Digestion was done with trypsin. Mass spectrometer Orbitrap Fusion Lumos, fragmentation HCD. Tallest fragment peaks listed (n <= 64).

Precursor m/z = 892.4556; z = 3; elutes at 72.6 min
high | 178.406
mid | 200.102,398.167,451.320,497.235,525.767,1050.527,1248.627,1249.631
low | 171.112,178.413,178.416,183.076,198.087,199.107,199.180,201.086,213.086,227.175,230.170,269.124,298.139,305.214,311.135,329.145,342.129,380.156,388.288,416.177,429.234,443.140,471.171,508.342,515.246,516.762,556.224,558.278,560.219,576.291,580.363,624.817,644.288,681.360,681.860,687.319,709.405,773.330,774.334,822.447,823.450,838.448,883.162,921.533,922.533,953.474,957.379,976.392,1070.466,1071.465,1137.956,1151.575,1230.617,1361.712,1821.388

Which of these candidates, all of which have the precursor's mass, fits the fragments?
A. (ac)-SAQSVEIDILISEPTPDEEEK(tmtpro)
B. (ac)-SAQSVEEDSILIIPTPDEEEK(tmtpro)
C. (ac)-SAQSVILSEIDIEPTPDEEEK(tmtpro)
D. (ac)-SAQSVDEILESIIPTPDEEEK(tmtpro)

B. Looking at matched b and y ions, we get 16 for A, 19 for B, 15 for C and 17 for D.

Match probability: 99%
Identified fragments:
451.320 y1
580.363 y2
709.405 y3
838.448 y4
953.474 y5
1050.527 y6
525.767 y6++
1151.575 y7
576.291 y7++
1248.627 y8
624.817 y8++
1361.712 y9
681.360 y9++
201.086 b2
329.145 b3
416.177 b4
515.246 b5
644.288 b6
773.330 b7
516.762 y6-H2O++
1230.617 y8-H2O
183.076 b2-H2O
311.135 b3-H2O
398.167 b4-H2O
497.235 b5-H2O
957.379 b9-H2O
1070.466 b10-H2O
171.112 internal PT-CO
199.107 internal PT
199.180 internal IL-CO
200.102 internal AQ
213.086 internal PD
227.175 internal IL
342.129 internal PDE
429.234 internal DSIL
471.171 internal PDEE
305.214 intact tag
681.860 y9++ isotope
1071.465 b10-H2O isotope
1249.631 y8 isotope